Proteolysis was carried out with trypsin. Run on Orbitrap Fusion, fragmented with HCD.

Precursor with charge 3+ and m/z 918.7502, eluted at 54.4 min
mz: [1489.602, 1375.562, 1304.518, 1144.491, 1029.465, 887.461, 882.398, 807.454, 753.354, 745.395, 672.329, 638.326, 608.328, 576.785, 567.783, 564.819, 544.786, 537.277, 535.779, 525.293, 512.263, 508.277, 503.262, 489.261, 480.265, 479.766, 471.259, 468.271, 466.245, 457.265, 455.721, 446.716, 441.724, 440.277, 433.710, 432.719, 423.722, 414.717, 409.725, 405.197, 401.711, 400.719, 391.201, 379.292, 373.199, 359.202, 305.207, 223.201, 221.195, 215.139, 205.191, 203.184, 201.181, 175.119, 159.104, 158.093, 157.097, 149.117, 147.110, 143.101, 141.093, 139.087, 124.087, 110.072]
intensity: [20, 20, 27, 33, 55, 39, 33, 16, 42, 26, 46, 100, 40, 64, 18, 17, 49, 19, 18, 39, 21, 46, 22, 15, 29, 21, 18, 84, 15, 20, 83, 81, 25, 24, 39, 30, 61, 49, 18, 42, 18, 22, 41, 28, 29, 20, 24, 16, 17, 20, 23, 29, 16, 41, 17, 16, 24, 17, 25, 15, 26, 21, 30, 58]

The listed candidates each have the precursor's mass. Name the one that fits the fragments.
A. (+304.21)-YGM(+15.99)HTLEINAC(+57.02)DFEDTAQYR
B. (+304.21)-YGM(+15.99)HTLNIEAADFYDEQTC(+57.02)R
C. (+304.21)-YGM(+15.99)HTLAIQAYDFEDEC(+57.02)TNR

Answer: A

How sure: confident
Matched peaks:
110.072: Imm-H
158.093: y1-17
175.119: y1
215.139: internal TL
405.197: b4^2+
440.277: a1
446.716: b5-18^2+
455.721: b5^2+
457.265: internal TLEI
466.245: y3
468.271: b1
503.262: b6-18^2+
512.263: b6^2+
525.293: b2
537.277: y4
567.783: b7-18^2+
576.785: b7^2+
638.326: y5
672.329: b3
745.395: b4-64
753.354: y6
882.398: y7
1029.465: y8
1144.491: y9
1304.518: y10
1375.562: y11
1489.602: y12